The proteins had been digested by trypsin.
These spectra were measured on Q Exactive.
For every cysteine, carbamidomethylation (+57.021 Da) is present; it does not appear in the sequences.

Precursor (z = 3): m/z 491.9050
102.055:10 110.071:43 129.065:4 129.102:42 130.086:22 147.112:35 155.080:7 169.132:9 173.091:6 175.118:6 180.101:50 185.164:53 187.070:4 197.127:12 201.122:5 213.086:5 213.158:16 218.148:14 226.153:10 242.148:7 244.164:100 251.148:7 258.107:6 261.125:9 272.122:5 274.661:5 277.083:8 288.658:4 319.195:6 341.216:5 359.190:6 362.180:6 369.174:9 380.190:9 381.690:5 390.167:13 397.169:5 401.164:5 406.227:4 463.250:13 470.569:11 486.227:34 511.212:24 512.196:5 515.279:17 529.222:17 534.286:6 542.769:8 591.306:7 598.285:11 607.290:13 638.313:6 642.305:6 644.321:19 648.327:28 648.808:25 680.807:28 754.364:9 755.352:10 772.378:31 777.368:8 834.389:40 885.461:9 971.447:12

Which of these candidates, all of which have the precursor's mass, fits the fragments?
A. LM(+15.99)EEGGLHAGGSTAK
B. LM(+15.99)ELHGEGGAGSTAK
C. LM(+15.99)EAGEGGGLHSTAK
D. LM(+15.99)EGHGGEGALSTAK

Answer: B
Ion matches (b and y): 11 for A, 17 for B, 9 for C and 9 for D.

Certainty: firm, 99%
Peak annotations:
102.06 → immonium E
110.07 → immonium H
129.10 → y1-H2O
130.09 → y1-NH3
147.11 → y1
197.13 → b2-CH4SO
201.12 → y2-NH3
218.15 → y2
261.13 → b2
319.20 → y3
362.18 → y12^3+
380.19 → internal ELH
390.17 → b3
406.23 → y4
463.25 → y5
470.57 → p-CH4SO^3+
486.23 → y11^2+
534.29 → y6
542.77 → y12^2+
591.31 → y7
598.29 → y13-H2O^2+
607.29 → y13^2+
648.33 → y8
648.81 → y14-CH4SO^2+
680.81 → y14^2+
777.37 → y9
834.39 → y10
971.45 → y11